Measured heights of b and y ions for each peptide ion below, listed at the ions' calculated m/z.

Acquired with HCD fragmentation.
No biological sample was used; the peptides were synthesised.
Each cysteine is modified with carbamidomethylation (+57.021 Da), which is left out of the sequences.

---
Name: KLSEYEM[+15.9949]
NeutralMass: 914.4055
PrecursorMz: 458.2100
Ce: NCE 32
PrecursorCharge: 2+
mz: [166.0532,242.1863,295.0958,329.2183,458.1591,458.2609,621.3243,750.3668]
intensity: [1.000,0.100,0.090,0.060,0.050,0.150,0.170,0.150]
ion: ["y1","b2","y2","b3","y3","b4","b5","b6"]

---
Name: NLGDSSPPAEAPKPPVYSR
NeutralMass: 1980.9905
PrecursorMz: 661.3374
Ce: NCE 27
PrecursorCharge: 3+
mz: [228.1343,285.1557,400.1827,656.3564,704.8828,718.3882,748.3988,791.9149,849.4283,877.9390,934.4811,943.5359,1014.5731,1143.6157,1311.7056]
intensity: [0.140,0.020,0.030,0.040,0.520,0.060,0.170,0.210,0.150,1.000,0.010,0.060,0.030,0.010,0.030]
ion: ["b2","b3","b4","y12++","y13++","y6","y14++","y15++","y16++","y17++","y18++","y8","y9","y10","y12"]

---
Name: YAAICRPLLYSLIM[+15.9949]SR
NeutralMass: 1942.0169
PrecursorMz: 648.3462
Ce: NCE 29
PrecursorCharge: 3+
mz: [175.1190,235.1077,262.1510,306.1448,361.6969,368.1840,409.1864,419.2289,443.2286,473.2524,522.2704,529.7944,635.3545,654.8421,682.8896,711.3841,722.3865,735.3607,762.9049,819.4469,854.9655,885.4499,890.4841,945.4975,998.5339,1058.5815,1208.6708,1221.6449,1308.6769]
intensity: [0.010,0.443,0.010,0.217,0.010,0.021,0.052,0.010,0.021,0.031,0.155,0.041,0.072,0.010,0.041,0.041,0.217,0.021,0.402,0.340,1.000,0.124,0.351,0.062,0.021,0.103,0.021,0.021,0.010]
ion: ["y1","b2","y2","b3","y6++","b6++","y3","b4","y7++","b8++","y4","b9++","y5","b11++","y11++","b12++","y6","b6","y12++","y13++","y14++","y7","y15++","b8","y8","b9","y10","b10","b11"]

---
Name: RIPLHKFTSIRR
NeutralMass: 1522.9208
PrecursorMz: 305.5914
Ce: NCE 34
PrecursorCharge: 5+
mz: [175.1190,222.6557,270.1924,316.6956,331.2201,348.8736,367.2452,386.5682,390.2298,444.3041,454.2773,480.3293,522.8067,531.3362,579.3488,597.3613,617.3882,632.3839,779.4523,907.5472]
intensity: [0.720,0.030,1.000,0.170,0.030,0.460,0.010,0.020,0.500,0.020,0.660,0.040,0.150,0.090,0.050,0.020,0.010,0.090,0.080,0.020]
ion: ["y1","y3++","b2","y5++","y2","y8+++","b3","y9+++","y6++","y3","y7++","b4","y8++","y4","y9++","b10++","b5","y5","y6","y7"]

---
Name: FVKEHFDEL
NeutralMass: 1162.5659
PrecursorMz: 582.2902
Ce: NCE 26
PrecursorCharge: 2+
mz: [132.1019,247.1441,261.1445,376.1714,394.7081,452.2216,459.2218,504.2816,508.7560,516.7429,523.2399,641.3406,660.2988,788.4090,789.3414,903.4359,917.4363,1032.4785]
intensity: [0.110,0.320,0.080,0.050,0.050,0.500,0.170,0.070,0.180,0.910,0.100,0.250,0.120,0.200,0.080,0.240,1.000,0.200]
ion: ["y1","b2","y2","y3","b6++","b7++","y7++","b4","y8++","b8++","y4","b5","y5","b6","y6","b7","y7","b8"]

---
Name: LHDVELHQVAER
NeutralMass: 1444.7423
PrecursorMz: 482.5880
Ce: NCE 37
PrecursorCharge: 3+
mz: [175.1190,251.1503,304.1616,366.1772,370.1959,375.1987,422.7192,426.7379,465.2456,474.2671,486.7485,491.2592,540.7935,594.2882,598.3069,602.3256,666.8364,707.3723,739.3846,852.4686,981.5112,1080.5796,1195.6066]
intensity: [0.420,0.690,0.070,0.240,0.430,0.400,0.020,0.100,0.070,0.690,0.030,0.050,0.060,0.470,0.140,1.000,0.030,0.070,0.490,0.180,0.170,0.040,0.040]
ion: ["y1","b2","y2","b3","y6++","y3","b7++","y7++","b4","y4","b8++","y8++","y9++","b5","y10++","y5","y11++","b6","y6","y7","y8","y9","y10"]

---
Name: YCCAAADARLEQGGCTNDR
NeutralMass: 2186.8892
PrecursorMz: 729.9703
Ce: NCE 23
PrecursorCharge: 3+
mz: [324.1013,484.1319,555.1690,626.2061,688.8204,746.3339,779.3101,781.8524,812.2702,817.3710,852.8895,907.3687,932.9048,1012.9202]
intensity: [0.277,0.064,0.043,0.043,0.213,0.106,0.021,0.234,0.021,0.362,0.362,0.021,1.000,0.064]
ion: ["b2","b3","b4","b5","y12++","y13++","y7","y14++","b7","y15++","y16++","y8","y17++","y18++"]